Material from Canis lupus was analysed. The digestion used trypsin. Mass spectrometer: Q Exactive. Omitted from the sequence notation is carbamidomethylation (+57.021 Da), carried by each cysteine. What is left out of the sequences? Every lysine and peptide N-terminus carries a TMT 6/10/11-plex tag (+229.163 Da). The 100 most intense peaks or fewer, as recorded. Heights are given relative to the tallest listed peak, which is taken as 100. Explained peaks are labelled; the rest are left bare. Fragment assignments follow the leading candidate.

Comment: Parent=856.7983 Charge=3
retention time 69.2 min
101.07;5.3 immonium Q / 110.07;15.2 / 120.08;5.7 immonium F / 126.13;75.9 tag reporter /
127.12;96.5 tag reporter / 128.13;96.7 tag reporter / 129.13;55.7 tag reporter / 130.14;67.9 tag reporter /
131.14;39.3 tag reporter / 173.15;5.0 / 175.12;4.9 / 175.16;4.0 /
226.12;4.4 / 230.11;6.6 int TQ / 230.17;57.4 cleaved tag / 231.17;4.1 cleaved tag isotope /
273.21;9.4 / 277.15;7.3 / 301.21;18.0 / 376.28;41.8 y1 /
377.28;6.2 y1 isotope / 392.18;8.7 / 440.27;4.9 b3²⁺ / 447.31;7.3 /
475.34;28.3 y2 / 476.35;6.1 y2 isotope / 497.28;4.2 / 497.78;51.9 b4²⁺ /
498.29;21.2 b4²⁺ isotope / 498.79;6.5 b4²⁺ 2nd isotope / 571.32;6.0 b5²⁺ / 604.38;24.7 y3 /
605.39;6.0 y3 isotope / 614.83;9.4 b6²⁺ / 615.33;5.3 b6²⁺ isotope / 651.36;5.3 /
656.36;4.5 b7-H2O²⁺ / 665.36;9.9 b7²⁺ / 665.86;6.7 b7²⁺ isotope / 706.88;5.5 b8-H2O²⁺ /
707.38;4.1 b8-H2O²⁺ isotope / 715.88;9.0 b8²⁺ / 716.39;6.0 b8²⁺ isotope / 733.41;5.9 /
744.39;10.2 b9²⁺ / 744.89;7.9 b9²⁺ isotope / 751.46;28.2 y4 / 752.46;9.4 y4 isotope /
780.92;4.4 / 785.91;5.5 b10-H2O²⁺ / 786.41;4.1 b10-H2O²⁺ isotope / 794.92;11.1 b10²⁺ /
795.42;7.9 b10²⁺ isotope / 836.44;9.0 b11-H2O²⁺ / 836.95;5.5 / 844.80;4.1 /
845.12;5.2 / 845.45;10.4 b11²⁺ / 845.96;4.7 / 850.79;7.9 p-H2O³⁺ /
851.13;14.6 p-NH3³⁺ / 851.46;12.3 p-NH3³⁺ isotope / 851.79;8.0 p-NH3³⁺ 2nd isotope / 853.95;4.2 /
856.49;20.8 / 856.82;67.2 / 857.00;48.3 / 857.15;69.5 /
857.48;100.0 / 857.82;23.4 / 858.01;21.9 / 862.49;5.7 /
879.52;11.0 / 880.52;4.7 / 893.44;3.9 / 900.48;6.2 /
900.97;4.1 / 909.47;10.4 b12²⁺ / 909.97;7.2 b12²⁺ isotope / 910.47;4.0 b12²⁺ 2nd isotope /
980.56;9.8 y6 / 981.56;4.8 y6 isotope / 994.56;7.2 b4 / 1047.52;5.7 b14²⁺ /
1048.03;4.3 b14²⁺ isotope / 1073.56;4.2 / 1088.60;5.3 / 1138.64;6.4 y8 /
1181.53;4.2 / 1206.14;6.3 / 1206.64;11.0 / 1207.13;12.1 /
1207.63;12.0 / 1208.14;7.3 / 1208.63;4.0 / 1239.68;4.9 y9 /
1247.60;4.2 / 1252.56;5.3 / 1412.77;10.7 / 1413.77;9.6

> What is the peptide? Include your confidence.
YKEDFSTTGTTQFEVK
Conf.: firm, 99%

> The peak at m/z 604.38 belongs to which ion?
Ion: y3. m/z: 604.38. Corresponds to the last 3 residues (EVK), charge 1+.

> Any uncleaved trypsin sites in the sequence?
1; cleavage was missed after K2.

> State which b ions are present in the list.
b3, b4, b5, b6, b7, b8, b9, b10, b11, b12 and b14.